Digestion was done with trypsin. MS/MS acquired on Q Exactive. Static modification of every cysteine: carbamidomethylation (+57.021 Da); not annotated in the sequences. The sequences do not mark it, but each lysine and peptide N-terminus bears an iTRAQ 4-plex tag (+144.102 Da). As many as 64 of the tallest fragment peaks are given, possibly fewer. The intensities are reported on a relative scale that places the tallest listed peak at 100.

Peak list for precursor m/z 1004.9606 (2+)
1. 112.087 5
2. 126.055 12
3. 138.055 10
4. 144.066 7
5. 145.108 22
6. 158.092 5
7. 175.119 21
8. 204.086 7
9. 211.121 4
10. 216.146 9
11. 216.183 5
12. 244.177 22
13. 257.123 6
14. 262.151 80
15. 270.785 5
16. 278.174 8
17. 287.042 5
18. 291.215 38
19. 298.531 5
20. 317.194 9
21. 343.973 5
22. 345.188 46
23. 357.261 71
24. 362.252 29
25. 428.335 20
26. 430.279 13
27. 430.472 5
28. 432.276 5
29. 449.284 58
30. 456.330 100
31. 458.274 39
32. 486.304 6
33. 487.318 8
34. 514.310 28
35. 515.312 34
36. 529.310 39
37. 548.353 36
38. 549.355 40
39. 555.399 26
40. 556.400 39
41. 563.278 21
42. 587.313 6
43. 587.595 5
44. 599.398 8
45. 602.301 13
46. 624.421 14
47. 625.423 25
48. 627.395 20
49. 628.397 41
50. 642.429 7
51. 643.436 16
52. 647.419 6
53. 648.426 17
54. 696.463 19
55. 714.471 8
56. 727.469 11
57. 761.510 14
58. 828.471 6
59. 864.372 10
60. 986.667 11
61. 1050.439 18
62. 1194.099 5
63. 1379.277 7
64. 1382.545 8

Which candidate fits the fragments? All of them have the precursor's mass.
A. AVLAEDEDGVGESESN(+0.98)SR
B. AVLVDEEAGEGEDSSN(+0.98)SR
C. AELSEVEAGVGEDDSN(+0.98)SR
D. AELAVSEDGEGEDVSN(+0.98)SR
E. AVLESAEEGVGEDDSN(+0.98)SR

Final answer: D, AELAVSEDGEGEDVSN(+0.98)SR.

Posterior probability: 98%
Marked peaks:
- 112.087: immonium R-NH3
- 145.108: cleaved tag
- 158.092: y1-NH3+
- 175.119: y1+
- 216.146: b1+
- 262.151: y2+
- 317.194: a2+
- 345.188: b2+
- 430.279: a3+
- 458.274: b3+
- 529.310: b4+
- 563.278: y5+
- 864.372: y8+
- 1050.439: y10+